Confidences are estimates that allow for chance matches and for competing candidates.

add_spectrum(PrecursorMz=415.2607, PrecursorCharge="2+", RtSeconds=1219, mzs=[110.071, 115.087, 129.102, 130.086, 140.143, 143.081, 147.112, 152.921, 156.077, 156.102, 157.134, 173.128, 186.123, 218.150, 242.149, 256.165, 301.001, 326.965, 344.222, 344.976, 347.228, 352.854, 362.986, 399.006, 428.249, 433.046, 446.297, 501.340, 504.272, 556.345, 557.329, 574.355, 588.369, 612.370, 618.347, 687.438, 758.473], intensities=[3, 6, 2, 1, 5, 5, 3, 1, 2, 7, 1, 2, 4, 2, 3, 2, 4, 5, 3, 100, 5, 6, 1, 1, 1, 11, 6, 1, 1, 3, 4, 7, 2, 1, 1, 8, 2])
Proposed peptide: AALQVK[+72.0211]K
Confidence: high
Also possible: n/a
Modifications: lactylation on K6
Chemical formula: C37H68N10O11
Monoisotopic mass: 828.5069 Da
Bonds covered: 6 of 6
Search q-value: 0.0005
Protein: Ras-like GTP-binding protein Rho1 isoform X1 (LOC113207028, A0A6J1SDB8)
Protein positions: 198-204
Measured neutral mass: 828.507 Da
Stretches of unproven order: none
Peak labels: a2 (115.087) | y1-18 (129.102) | y1-17 (130.086) | b2 (143.081) | y1 (147.112) | b3 (256.165) | y5(2+) (344.222) | y2 (347.228) | int QVK[+72.0211] (428.249) | y3 (446.297) | y4-18 (556.345) | y4-17 (557.329) | y4 (574.355) | y5 (687.438) | y6 (758.473)

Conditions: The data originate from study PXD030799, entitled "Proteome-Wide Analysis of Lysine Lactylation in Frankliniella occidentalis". Source organism: Frankliniella sp. BIOUG14947-G11. Conditions of this sample: material: whole insect; extract: anti-lactyllysine immunoaffinity enrichment. Enzymatic digestion was performed using trypsin. Fragmentation: HCD; instrument: Q Exactive HF.